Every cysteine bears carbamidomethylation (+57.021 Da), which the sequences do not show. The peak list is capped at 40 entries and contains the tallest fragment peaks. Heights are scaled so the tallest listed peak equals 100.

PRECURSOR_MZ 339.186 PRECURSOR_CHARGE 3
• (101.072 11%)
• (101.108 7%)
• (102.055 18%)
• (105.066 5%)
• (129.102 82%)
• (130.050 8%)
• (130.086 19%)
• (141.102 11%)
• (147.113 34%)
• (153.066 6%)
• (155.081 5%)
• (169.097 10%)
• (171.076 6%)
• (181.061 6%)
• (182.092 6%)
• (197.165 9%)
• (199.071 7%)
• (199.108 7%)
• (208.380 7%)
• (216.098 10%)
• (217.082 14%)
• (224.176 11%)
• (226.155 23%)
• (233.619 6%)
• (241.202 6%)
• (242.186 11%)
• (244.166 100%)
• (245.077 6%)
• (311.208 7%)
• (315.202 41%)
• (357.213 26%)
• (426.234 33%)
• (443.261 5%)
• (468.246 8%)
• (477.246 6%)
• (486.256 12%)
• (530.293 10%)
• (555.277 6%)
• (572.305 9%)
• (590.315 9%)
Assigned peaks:
ion	m/z
immonium Q	101.072
a1	101.108
immonium E	102.055
y1-H2O	129.102
y1-NH3	130.086
int(AP-CO)	141.102
y1	147.113
int(AP)	169.097
int(ES-H2O)	199.071
int(SQ)	216.098
int(ES)	217.082
b2-H2O	224.176
y2-H2O	226.155
b2	242.186
y2	244.166
int(N(+0.98)E)	245.077
y3	315.202
b3	357.213
y4-NH3	426.234
y4	443.261
b4-H2O	468.246
b4	486.256
y5	530.293
b5-H2O	555.277
Peptide: KLN(+0.98)ESQAPK [confident]
PTMs: deamidation on N3; Elemental formula: C43H74N12O16; Calculated mass: 1014.5346 Da; Explained intensity: 83%; Bond coverage: 7 of 8; Taxon: Staphylococcus aureus; Measured neutral mass: 1014.536 Da; Order not shown by the fragments: K1-L2

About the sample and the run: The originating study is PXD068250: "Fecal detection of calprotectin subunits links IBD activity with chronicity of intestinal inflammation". Taxonomy: Homo sapiens. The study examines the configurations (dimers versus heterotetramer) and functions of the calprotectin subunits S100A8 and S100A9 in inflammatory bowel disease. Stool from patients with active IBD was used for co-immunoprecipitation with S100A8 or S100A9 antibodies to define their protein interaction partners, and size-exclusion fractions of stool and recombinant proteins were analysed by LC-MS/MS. Proteolysis was carried out with trypsin. Mass spectrometer Orbitrap Eclipse, fragmentation HCD.